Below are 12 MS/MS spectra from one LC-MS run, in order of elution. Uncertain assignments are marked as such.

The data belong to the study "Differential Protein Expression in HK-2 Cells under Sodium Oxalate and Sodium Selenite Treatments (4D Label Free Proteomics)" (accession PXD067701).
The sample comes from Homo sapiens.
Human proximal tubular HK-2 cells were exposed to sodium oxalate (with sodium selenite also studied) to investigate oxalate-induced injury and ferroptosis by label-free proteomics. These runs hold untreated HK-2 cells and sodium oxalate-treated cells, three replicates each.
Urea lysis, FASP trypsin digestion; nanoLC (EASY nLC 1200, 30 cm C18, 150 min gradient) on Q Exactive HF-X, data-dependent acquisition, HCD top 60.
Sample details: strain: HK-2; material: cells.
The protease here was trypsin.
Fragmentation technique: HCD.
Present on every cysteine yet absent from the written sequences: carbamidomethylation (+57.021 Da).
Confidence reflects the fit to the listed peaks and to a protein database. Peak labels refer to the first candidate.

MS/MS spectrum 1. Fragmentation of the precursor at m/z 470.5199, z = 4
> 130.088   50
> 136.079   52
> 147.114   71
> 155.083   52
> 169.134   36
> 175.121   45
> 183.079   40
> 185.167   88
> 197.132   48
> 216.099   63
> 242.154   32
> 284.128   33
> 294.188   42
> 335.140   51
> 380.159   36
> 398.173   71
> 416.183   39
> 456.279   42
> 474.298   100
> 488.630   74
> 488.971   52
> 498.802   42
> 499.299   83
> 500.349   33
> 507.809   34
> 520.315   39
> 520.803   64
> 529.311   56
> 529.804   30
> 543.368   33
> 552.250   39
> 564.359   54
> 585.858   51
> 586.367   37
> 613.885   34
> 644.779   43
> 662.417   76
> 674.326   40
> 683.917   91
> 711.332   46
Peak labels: y(1) +K = 147.114, y(4) +PK(+43.01)K = 543.368, y(8)^2+ = 529.311, y(9)^2+ +I = 585.858, y(11)^2+ +PV = 683.917, y(11)^3+ = 456.279, y(12)^3+ +P = 488.630, b(4) = 416.183, y(1)-NH3 = 130.088, b(2)-H2O = 183.079, b(3)-H2O = 284.128, b(4)-H2O = 398.173
Top hit: EATNPPVIQEEKPK(+43.01)KK [very low]; else EATNPPVIQEEKPKK(+43.01)K [very low]

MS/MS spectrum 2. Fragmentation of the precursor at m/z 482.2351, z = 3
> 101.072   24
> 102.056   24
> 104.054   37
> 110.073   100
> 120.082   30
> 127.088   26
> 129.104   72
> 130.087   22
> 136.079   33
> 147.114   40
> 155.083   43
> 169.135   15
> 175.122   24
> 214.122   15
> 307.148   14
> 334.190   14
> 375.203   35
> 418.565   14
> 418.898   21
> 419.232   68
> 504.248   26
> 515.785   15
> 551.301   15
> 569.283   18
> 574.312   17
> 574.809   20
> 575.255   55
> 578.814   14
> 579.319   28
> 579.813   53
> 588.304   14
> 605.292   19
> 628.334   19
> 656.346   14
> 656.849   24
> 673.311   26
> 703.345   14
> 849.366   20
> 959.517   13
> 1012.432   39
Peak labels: y(1) +R = 175.122, y(3) +AE = 375.203, y(4) +E = 504.248, y(5) +T = 605.292, y(7) +DE = 849.366, y(8) +Y = 1012.432, y(9)^2+ +H = 575.255, y(11)^2+ +PV = 673.311, a(2) = 169.135, internal PVH = 334.190, Imm-E = 102.056, Imm-H = 110.073, Imm-Y = 136.079
Top hit: VPVHYDETEAER [high]

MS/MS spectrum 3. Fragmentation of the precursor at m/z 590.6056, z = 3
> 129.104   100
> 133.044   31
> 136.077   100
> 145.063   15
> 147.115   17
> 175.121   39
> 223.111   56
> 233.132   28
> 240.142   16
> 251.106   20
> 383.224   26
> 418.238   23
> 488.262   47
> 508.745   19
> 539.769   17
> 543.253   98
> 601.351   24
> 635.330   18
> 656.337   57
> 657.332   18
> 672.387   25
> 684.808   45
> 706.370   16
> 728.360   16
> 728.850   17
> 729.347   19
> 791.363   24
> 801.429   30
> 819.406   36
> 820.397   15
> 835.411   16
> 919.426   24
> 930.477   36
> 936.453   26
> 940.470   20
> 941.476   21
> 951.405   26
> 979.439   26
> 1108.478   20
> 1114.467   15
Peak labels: y(1) +R = 175.121, y(3) +HA = 383.224, y(4) +C = 543.253, y(5) +I = 656.337, y(6) +Y = 819.406, y(7) +C = 979.439, y(8) +E = 1108.478, y(10)^2+ +PY = 684.808, b(2) +SG = 145.063, b(7) = 791.363, b(8) +C = 951.405, b(9) +Y = 1114.467, Imm-C(cam) = 133.044, Imm-Y = 136.077
Top hit: SGEKPYECYICHAR [high]

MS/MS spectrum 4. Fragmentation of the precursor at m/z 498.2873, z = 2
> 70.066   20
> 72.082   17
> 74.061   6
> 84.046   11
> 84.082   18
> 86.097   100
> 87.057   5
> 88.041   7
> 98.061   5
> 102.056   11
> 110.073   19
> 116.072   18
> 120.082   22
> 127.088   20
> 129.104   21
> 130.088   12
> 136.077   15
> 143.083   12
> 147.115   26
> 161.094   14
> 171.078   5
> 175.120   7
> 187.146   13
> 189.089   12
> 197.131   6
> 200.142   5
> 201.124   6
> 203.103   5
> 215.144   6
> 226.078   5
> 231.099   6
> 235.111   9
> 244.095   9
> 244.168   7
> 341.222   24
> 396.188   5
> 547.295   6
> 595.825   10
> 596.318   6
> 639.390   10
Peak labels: y(1) +K = 147.115, y(2) +P = 244.168, y(3) +P = 341.222, y(6) +GIQ = 639.390, b(2) +EN = 244.095, y(1)-H2O = 129.104, y(1)-NH3 = 130.088, b(4)-H2O = 396.188, a(1) = 102.056, Imm-P = 70.066, Imm-E-H2O = 84.046, Imm-K-NH3 = 84.082, Imm-L/I = 86.097, Imm-N = 87.057
Top hit: ENLGIQPPK [high]

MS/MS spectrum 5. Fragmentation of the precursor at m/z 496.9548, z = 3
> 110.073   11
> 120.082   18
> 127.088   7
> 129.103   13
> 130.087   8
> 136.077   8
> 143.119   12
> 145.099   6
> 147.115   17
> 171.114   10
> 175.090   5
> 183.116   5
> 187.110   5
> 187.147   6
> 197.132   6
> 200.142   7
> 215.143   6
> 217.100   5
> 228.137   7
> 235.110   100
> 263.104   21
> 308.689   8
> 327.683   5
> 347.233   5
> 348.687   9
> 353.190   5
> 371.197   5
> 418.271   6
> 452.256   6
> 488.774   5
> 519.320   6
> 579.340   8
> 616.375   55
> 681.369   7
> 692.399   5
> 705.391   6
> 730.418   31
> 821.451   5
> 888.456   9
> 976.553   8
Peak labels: y(1) +K = 147.115, y(7) = 705.391, y(7)^2+ = 353.190, y(10)^2+ +GTI = 488.774, y(1)-H2O = 129.103, y(1)-NH3 = 130.087, y(2)-NH3 = 187.110, a(2) = 145.099, Imm-H = 110.073
Top hit: ATINIGTIGHVAHGK [low]

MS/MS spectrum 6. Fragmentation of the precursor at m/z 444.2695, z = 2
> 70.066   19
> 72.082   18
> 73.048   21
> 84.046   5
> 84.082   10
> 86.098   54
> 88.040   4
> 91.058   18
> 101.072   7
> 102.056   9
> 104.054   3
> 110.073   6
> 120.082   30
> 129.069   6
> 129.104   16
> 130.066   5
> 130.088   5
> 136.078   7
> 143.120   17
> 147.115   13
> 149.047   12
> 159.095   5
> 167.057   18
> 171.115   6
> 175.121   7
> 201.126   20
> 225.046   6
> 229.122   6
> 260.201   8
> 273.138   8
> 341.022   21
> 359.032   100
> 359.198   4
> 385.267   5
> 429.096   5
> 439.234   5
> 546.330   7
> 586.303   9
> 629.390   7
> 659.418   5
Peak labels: y(1) +K = 147.115, y(5) = 546.330, y(6) +I = 659.418, b(2) +DL = 229.122, y(1)-H2O = 129.104, y(1)-NH3 = 130.088, y(3)-NH3 = 359.198, a(1) = 88.040, a(2) = 201.126, Imm-Q-NH3 = 84.046, Imm-K-NH3 = 84.082, Imm-L/I = 86.098, Imm-Q = 101.072
Top hit: DLIGIQTK [low]

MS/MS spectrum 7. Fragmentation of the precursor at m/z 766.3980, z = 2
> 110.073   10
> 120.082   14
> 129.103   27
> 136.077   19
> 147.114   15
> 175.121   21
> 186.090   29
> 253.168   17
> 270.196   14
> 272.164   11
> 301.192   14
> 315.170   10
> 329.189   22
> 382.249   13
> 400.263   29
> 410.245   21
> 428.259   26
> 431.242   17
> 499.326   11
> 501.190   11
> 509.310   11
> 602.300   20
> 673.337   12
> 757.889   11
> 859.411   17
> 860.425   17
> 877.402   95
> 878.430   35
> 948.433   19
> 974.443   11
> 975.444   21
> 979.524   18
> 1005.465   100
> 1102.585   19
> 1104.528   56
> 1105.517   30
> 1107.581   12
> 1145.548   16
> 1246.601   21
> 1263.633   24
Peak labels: y(1) +K = 147.114, y(8) = 877.402, y(9) +A = 948.433, y(10) +G = 1005.465, y(11) +V = 1104.528, b(4) = 315.170, b(5) +L = 428.259, b(5)-H2O = 410.245, b(6)-H2O = 509.310, a(2) = 129.103, a(5) = 400.263, p-NH3^2+ = 757.889, internal TGL = 272.164
Top hit: VGTGLVGAPACGDVMK [fairly high]

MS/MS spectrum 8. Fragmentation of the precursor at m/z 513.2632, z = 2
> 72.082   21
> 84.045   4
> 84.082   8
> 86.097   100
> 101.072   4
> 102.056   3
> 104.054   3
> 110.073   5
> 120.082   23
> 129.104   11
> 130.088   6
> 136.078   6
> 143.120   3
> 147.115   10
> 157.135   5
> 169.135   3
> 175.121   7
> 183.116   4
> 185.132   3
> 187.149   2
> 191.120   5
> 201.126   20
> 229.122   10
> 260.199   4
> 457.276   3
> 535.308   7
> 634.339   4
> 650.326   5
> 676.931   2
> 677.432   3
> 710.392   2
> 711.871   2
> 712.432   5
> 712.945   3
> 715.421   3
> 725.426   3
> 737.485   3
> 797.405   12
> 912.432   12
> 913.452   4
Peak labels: y(1) +R = 175.121, y(4) +NFV = 535.308, y(6) +FD = 797.405, y(7) +D = 912.432, b(2) +ID = 229.122, a(2) = 201.126, Imm-V = 72.082, Imm-L/I = 86.097, Imm-F = 120.082
Top hit: IDFDNFVR [high]

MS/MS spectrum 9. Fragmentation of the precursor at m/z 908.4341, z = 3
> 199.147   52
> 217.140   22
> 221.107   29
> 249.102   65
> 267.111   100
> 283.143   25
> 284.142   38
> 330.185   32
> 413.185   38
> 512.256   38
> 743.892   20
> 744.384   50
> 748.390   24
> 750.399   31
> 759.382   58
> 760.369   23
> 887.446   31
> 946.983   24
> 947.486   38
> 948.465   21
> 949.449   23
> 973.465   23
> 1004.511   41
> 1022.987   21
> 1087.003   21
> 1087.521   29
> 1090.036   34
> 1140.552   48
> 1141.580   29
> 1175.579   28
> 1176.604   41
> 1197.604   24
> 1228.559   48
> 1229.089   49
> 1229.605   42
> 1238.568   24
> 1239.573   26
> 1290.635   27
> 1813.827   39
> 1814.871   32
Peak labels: none
Top hit: unassigned

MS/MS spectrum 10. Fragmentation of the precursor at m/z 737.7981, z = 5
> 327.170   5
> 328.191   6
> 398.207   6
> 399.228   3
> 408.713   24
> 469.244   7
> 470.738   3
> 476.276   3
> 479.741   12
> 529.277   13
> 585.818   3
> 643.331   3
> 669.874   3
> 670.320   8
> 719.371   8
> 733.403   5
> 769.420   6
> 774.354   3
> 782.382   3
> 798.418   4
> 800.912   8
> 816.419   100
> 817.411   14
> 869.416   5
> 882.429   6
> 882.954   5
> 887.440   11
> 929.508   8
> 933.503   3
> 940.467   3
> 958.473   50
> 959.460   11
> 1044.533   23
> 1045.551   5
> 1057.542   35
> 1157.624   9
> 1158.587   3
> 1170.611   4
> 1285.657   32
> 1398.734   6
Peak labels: none
Top hit: unidentified

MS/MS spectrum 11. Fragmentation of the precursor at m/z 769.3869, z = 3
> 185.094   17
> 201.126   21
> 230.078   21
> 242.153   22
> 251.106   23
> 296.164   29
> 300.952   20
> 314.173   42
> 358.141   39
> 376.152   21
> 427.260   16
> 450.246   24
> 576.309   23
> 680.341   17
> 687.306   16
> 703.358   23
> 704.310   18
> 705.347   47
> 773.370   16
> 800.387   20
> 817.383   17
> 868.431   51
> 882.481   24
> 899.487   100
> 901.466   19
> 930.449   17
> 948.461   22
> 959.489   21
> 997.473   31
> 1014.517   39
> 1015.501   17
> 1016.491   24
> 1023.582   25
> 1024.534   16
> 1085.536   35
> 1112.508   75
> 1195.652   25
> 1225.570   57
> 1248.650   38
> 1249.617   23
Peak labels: y(6) = 703.358, y(8) +PV = 899.487, y(8)^2+ = 450.246, y(9) +D = 1014.517, y(10) +A = 1085.536, y(16)^2+ = 901.466, b(2) +N(+0.98)N = 230.078, b(3) +Q = 358.141, b(6) +FQA = 704.310, b(7) +L = 817.383, y(2)-NH3 = 201.126, y(9)-NH3 = 997.473
Top hit: N(+0.98)NQFQALLQYADPVNAHYAK [low]; else NN(+0.98)QFQALLQYADPVNAHYAK [very low]

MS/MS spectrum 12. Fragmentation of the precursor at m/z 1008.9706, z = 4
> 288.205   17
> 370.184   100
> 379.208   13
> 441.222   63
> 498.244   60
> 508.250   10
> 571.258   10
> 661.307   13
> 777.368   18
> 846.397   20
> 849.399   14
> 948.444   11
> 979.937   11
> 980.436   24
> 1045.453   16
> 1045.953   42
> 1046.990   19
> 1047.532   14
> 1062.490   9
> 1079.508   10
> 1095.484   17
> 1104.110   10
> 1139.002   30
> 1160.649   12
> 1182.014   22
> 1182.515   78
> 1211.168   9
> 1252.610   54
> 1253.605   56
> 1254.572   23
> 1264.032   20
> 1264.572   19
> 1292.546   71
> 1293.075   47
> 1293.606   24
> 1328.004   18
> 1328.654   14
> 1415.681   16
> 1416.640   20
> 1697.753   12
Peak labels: y(2) +IR = 288.205, y(6) = 777.368, y(7) +K(+43.01) = 948.444, y(8) +M = 1079.508, b(5) = 571.258, b(7) +FQ = 846.397, y(8)-NH3 = 1062.490
Top hit: CPEALFQPSFLGMESCGIHETTFNSIMK(+43.01)CDVDIR [very low]